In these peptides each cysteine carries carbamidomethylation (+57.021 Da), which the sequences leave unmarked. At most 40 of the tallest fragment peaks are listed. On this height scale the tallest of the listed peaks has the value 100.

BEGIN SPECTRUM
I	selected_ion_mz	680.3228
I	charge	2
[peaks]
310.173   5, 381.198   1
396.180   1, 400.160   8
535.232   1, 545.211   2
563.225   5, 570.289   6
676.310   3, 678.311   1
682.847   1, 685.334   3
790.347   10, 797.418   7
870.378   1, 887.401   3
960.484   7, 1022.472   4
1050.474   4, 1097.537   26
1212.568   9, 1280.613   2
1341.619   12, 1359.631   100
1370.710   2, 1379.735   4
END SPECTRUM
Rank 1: FDHYLNPYYK [99%]
PTMs: none
Elemental formula: C67H86N14O17
Precursor error: +1.1 ppm
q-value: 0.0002
Labelled peaks: precursor 1359.631, y8 1097.537, b6 790.347, y9 1212.568, b3 400.160, y6 797.418, y7 960.484, y4 570.289, y2 310.173, b4 563.225, a8 1022.472, b8 1050.474, b5 676.310, b7 887.401, b4-H2O 545.211, a4 535.232, b7-NH3 870.378

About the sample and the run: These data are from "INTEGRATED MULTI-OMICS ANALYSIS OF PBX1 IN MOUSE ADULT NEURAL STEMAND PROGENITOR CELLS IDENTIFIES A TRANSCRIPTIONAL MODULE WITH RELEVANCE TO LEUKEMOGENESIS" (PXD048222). The sample was sourced from Mus musculus. The digest was prepared with trypsin. The peptides were measured on timsTOF Pro 2. Fragment peaks have been charge-reduced to 1+ wherever their charge could be determined.